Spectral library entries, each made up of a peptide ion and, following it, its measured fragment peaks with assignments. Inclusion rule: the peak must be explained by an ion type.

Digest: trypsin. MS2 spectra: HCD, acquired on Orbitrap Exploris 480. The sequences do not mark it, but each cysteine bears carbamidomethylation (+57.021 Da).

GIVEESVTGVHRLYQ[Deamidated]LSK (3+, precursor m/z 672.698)
MZ = 171.113 | I = 1.000 | ion = b2 / MZ = 173.129 | I = 0.173 | ion = internal-VT-CO / MZ = 201.124 | I = 0.644 | ion = internal-VT / MZ = 216.134 | I = 0.141 | ion = y2-H2O / MZ = 229.118 | I = 0.552 | ion = internal-VE / MZ = 231.098 | I = 0.099 | ion = internal-EE-CO
MZ = 234.145 | I = 0.583 | ion = y2 / MZ = 259.093 | I = 0.153 | ion = internal-EE / MZ = 270.181 | I = 0.315 | ion = b3 / MZ = 347.229 | I = 0.283 | ion = y3 / MZ = 476.272 | I = 0.151 | ion = y4 / MZ = 601.339 | I = 0.125 | ion = y10++
MZ = 651.863 | I = 0.337 | ion = y11++ / MZ = 744.913 | I = 0.450 | ion = y13++ / MZ = 800.427 | I = 0.182 | ion = y14-H2O++ / MZ = 809.434 | I = 0.473 | ion = y14++ / MZ = 864.949 | I = 0.203 | ion = y15-H2O++ / MZ = 873.954 | I = 0.510 | ion = y15++
MZ = 908.522 | I = 0.140 | ion = y7 / MZ = 923.488 | I = 0.279 | ion = y16++ / MZ = 1045.579 | I = 0.338 | ion = y8 / MZ = 1201.671 | I = 0.337 | ion = y10 / MZ = 1302.717 | I = 0.445 | ion = y11
Reliability: 0.99

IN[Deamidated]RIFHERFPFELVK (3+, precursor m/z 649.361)
MZ = 201.123 | I = 0.049 | ion = a2 / MZ = 229.118 | I = 0.032 | ion = b2 / MZ = 246.182 | I = 0.120 | ion = y2 / MZ = 359.266 | I = 0.034 | ion = y3 / MZ = 374.172 | I = 0.033 | ion = internal-PFE / MZ = 385.220 | I = 0.039 | ion = b3
MZ = 525.778 | I = 0.039 | ion = b8-NH3++ / MZ = 534.292 | I = 0.053 | ion = b8++ / MZ = 599.314 | I = 0.048 | ion = b9-NH3++ / MZ = 607.826 | I = 0.049 | ion = b9++ / MZ = 715.891 | I = 0.075 | ion = y11-H2O++ / MZ = 729.887 | I = 0.155 | ion = b11++
MZ = 785.895 | I = 0.100 | ion = b12-NH3++ / MZ = 794.408 | I = 1.000 | ion = b12++ / MZ = 850.950 | I = 0.274 | ion = b13++ / MZ = 900.485 | I = 0.076 | ion = b14++ / MZ = 911.470 | I = 0.036 | ion = b7 / MZ = 1197.619 | I = 0.030 | ion = b9-NH3
Reliability: 0.95